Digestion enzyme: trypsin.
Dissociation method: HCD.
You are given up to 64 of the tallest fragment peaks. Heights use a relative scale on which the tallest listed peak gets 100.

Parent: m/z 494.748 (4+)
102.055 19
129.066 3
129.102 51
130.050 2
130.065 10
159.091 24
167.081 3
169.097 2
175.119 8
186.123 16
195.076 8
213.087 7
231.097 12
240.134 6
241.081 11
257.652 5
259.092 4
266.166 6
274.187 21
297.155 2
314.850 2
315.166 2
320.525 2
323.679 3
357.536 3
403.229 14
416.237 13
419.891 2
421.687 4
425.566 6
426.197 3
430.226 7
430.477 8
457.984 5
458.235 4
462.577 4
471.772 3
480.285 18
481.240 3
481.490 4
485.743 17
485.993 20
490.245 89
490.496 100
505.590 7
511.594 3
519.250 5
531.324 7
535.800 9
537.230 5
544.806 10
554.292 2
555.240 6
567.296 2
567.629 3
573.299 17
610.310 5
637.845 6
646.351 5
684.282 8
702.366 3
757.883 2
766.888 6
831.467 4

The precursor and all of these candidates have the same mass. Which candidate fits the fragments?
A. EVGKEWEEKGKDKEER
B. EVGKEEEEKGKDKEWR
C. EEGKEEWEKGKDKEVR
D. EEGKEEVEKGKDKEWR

Option C. How many b and y ions does each candidate match? 1 for A, 2 for B, 20 for C and 10 for D.

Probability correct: 0.99
Fragment ions: a1 (102.055) | Imm-W (159.091) | y1 (175.119) | internal GK (186.123) | a2 (231.097) | b2-H2O (241.081) | y4-NH3^2+ (257.652) | b2 (259.092) | y4^2+ (266.166) | y2 (274.187) | y5-NH3^2+ (315.166) | y8^3+ (320.525) | y5^2+ (323.679) | y3 (403.229) | y7^2+ (416.237) | y10^3+ (425.566) | b4-H2O (426.197) | y14^4+ (430.226) | y14^4+ isotope (430.477) | y8-NH3^2+ (471.772) | y8^2+ (480.285) | precursor-H2O^4+ (490.245) | precursor-NH3^4+ (490.496) | y12^3+ (511.594) | y4 (531.324) | y9-H2O^2+ (535.800) | y9^2+ (544.806) | y13^3+ (554.292) | b5-H2O (555.240) | y14^3+ (573.299) | y10^2+ (637.845) | y5 (646.351) | b6-H2O (684.282) | y11^2+ (702.366) | y12-H2O^2+ (757.883) | y12^2+ (766.888) | y7 (831.467)